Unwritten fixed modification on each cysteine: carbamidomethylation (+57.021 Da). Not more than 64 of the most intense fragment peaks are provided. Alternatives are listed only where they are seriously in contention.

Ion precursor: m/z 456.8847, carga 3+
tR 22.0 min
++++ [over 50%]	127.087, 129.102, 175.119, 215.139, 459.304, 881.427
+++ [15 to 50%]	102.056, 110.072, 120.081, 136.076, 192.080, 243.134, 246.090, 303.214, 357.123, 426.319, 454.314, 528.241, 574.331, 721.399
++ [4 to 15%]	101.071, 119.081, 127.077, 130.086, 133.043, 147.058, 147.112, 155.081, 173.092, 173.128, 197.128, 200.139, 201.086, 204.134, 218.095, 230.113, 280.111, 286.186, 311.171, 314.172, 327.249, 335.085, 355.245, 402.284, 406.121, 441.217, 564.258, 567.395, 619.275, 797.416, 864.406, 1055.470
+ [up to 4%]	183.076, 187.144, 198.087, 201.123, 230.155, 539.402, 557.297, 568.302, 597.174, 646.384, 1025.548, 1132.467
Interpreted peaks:
- y1+, 175.119
- y2+, 303.214
- y3+, 402.284
- y4+, 459.304
- y4++, 230.155
- y5+, 574.331
- y6+, 721.399
- y7+, 881.427
- y7++, 441.217
- y2-NH3+, 286.186
- y7-NH3+, 864.406
- a1+, 129.102
- EA-CO internal, 173.092
- EA-H2O internal, 183.076
- EA internal, 201.086
- imm(E), 102.056
- imm(F), 120.081
- imm(C(cam)), 133.043
Putative peptide: [+43.0058]-LEAMCFDGVKR
Chance of being right: 99%
Alternative assignments: none in contention
Mods: carbamylation on the N-terminus
Molecular formula: C57H93N17O18S2
Monoisotopic mass: 1367.6326 Da
Precursor error: -0.2 ppm
Explained intensity: 46%
Cleavages seen: 7 of 10
From protein: Eukaryotic translation initiation factor 1A, X-chromosomal (EIF1AX, P47813)
Location: 47-57
Species: Homo sapiens
Neutral mass: 1367.632 Da
Order taken from the database: L1-M4

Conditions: The sample was obtained from Homo sapiens. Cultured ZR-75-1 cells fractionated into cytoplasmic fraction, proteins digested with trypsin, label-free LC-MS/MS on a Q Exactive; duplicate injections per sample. The proteins underwent trypsin digestion. The fragmentation method was HCD.